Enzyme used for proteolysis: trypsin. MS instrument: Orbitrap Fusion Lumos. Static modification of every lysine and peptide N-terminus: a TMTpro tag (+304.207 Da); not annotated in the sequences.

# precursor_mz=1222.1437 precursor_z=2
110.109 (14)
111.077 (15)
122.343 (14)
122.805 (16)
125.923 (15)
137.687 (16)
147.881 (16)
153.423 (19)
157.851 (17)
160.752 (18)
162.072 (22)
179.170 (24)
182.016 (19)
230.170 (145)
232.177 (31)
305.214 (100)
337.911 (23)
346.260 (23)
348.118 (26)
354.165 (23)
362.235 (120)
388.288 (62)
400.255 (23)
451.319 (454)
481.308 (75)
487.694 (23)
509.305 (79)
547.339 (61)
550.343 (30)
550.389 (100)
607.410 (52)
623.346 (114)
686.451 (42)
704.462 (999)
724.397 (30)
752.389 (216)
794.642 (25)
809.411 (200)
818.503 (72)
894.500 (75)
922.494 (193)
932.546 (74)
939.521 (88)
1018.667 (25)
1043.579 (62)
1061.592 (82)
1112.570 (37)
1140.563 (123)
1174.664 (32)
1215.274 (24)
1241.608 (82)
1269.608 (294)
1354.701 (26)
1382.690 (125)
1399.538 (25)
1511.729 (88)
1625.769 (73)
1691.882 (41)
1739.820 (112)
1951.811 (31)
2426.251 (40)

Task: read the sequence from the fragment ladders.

Precursor at m/z 1222.1437 and 2+, hence neutral mass 2442.273 Da.

y series, C-terminal end first, starting from the mass of water plus a proton (19.018):
y1 451.319: +432.301 = K(+304.21)
y2 550.389: +99.070 = V
y3 607.410: +57.021 = G
y4 704.462: +97.052 = P
y5 818.503: +114.041 = N
y6 932.546: +114.043 = N
y7 1061.592: +129.046 = E
y8 1174.664: +113.072 = L/I
y ion 1691.882: +517.218 = a gap (residues unknown)
From the final y ion to the whole peptide (MH+): 751.40 = a gap (residues unknown)

b ladder, read from the N-terminal end, beginning with a proton (1.007):
b1 362.235: +361.228 = G with the terminal +304.21
b2 509.305: +147.070 = F
b3 623.346: +114.041 = N
b4 752.389: +129.043 = E
b5 809.411: +57.022 = G
b6 922.494: +113.083 = L/I
b ion 1140.563: +218.069 = possibly A + M(+15.99), or M + S
b ion 1269.608: +129.045 = E
b ion 1382.690: +113.082 = L/I
b ion 1511.729: +129.039 = E
b ion 1625.769: +114.040 = N
b ion 1739.820: +114.051 = N

Reading, N- to C-terminus: GFNEGL[gap 218.069]ELENNPGVK (unresolved stretches are given as masses). Read L as L or I.

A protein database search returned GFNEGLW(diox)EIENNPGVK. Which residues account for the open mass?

The gap of 218.069 is W(diox), calculated 218.069.
The whole peptide comes to 2442.268 Da, against 2442.273 measured.

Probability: 90%
Peak identities:
y1: 451.319
y2: 550.389
y3: 607.410
y4: 704.462
y5: 818.503
y6: 932.546
y7: 1061.592
y8: 1174.664
y12: 1691.882
b1: 362.235
b2: 509.305
b3: 623.346
b4: 752.389
b5: 809.411
b6: 922.494
b7: 1140.563
b8: 1269.608
b9: 1382.690
b10: 1511.729
b11: 1625.769
b12: 1739.820
y4-H2O: 686.451
y7-H2O: 1043.579
a2: 481.308
a4: 724.397
a6: 894.500
a7: 1112.570
a8: 1241.608
a9: 1354.701
internal W(diox)E: 348.118
cleaved tag: 305.214